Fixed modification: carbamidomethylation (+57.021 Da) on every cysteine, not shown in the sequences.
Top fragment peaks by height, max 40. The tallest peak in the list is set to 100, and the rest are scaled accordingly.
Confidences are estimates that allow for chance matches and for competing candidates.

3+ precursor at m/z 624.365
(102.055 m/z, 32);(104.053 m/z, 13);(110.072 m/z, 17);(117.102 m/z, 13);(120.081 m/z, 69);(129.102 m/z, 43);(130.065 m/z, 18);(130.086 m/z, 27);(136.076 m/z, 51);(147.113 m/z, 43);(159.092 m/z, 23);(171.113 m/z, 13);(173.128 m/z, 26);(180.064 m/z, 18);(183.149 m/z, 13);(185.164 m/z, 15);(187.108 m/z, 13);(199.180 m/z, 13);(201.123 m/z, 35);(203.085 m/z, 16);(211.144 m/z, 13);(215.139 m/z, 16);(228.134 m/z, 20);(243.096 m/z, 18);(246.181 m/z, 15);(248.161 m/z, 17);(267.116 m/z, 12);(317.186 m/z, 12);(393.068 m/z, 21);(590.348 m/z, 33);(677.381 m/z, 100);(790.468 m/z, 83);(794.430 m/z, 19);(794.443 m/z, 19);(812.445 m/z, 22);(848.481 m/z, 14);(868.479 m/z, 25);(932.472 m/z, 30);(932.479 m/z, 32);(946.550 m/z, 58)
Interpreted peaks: y1 +K (147.113); y2 +T (248.161); y5 +TQI (590.348); y6 +S (677.381); y7 +I (790.468); y9 +GV (946.550); b2 +VQ (228.134); b8 (812.445); y1-H2O (129.102); y1-NH3 (130.086); b8-H2O (794.443); imm E (102.055)
Sequence: VQGLLATELGVISTQITK
Confidence: highly likely
Elemental formula: C83H147N21O27
Calculated mass: 1870.0775 Da
Bonds covered: 8 of 17
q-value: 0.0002
Source protein: Lipid droplet-regulating VLDL assembly factor AUP1 (aup1, Q6PBN5)
Position in protein: 243-260
Protein's organism: Danio rerio
Observed mass: 1870.073 Da
Residues whose order the peaks leave open: V1-Q2, G3-E8, G10-V11, T14-I16

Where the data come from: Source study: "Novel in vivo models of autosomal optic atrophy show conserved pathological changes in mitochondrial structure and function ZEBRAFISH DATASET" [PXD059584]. Sample origin: Danio rerio. Peptides were generated by digestion with trypsin. The measurements were made on Q Exactive. The software merged each recognised isotope cluster into one peak at charge 1.